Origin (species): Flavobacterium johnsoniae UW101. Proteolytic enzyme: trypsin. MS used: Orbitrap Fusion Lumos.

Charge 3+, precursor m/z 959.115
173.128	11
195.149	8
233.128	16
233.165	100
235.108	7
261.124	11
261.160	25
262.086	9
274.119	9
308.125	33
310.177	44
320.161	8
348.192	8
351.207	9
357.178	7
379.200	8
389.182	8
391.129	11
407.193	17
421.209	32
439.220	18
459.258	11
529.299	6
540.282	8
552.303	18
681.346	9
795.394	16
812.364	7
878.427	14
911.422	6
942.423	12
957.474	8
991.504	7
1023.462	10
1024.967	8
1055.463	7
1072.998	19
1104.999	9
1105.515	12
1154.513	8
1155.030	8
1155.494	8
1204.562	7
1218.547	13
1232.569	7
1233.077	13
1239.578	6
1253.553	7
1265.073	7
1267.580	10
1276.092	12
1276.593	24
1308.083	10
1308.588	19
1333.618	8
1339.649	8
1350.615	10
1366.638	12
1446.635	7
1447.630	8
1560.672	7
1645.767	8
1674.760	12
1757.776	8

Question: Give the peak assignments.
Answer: 233.165 -> a2; 310.177 -> y2; 308.125 -> internal SGY; 421.209 -> y3-H2O; 261.160 -> b2; 1276.593 -> y21-CH4SO++ M+1; 1072.998 -> y17-CH4SO++; 1308.588 -> y21++ M+1; 439.220 -> y3; 552.303 -> y4; 407.193 -> internal SGYV; 795.394 -> y6; 878.427 -> y7-CH4SO; 942.423 -> y7; 1276.092 -> y21-CH4SO++; 391.129 -> internal M(ox)NE; 1023.462 -> y16-CH4SO++; 1308.083 -> y21++; 1104.999 -> y17++; 681.346 -> y5; 320.161 -> internal GYV; 348.192 -> b3; 1055.463 -> y16++; 357.178 -> internal NEI; 991.504 -> y8-CH4SO

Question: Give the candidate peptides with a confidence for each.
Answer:
* LFSGYVVYDRYDNNNIM(ox)NEIEYK (prob. 99%)

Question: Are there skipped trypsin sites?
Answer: 1 missed: after R10.

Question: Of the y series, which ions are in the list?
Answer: y2, y3, y4, y5, y6, y7, y16, y17 and y21.